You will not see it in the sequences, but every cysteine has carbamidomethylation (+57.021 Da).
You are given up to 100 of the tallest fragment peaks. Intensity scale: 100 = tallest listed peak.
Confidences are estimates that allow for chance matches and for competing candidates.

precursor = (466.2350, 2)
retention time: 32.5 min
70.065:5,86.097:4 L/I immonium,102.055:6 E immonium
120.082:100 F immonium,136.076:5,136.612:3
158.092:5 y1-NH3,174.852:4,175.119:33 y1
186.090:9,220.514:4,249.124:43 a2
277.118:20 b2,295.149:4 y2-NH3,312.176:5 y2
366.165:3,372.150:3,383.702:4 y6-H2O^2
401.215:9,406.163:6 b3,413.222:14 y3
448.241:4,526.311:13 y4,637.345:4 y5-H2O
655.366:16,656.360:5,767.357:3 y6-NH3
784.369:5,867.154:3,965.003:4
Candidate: FEELTHR
Confidence: 0.99
Mods: none | Formula: C41H62N12O13 | Calculated monoisotopic mass: 930.4559 Da | Precursor error: -0.5 ppm | Protein: Uridylate kinase (pyrH, Q97R83) | Location: 184-190

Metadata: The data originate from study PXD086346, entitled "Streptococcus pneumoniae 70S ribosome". The material is from Streptococcus pneumoniae TIGR4. Recorded for this sample: strain: TIGR4; material: purified 70S ribosome; extract: in-gel trypsin digest, three gel slices. Enzymatic digestion was performed using trypsin. Run on Q Exactive HF.